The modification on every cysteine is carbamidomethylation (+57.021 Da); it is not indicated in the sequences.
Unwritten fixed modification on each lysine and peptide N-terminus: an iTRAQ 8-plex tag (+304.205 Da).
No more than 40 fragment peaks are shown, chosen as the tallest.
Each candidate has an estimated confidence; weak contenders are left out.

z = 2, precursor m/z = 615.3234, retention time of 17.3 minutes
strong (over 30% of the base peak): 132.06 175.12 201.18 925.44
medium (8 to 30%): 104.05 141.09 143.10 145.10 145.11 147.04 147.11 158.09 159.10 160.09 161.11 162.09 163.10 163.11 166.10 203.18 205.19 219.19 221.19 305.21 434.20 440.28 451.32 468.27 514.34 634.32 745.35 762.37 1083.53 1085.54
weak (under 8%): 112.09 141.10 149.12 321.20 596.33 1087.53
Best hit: YQSLGSDR - very high, 98%
Mods: only the fixed ones; Molecular formula: C45[13C]7H84N15[15N]O18; Calculated monoisotopic mass: 1228.6355 Da; Error: -2.6 ppm; Share of listed intensity explained: 25%; Backbone bonds with an ion: 4 of 7; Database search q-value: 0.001; Precursor neutral mass: 1228.632 Da
Fragment annotation:
175.12,y1+
434.20,y4+
634.32,y6+
762.37,y7+
468.27,b1+
596.33,b2+
158.09,y1-NH3+
745.35,y7-NH3+
440.28,a1+
112.09,R-NH3 immonium
305.21,cleaved tag

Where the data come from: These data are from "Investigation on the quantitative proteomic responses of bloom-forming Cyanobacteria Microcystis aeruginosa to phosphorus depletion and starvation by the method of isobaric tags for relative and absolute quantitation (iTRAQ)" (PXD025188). Sample origin: Microcystis aeruginosa. Sample details: strain: FACHB-905; material: cells; medium: BG-11 with varied phosphorus; time: 7 days; mixed conditions: phosphorus 5.4 mg/L (2 replicates), 0.054 mg/L (3 replicates), 0 mg/L (3 replicates); fraction: SCX fraction 7. Proteolysis was carried out with trypsin. Tandem mass spectra were obtained on Q Exactive HF by means of HCD fragmentation.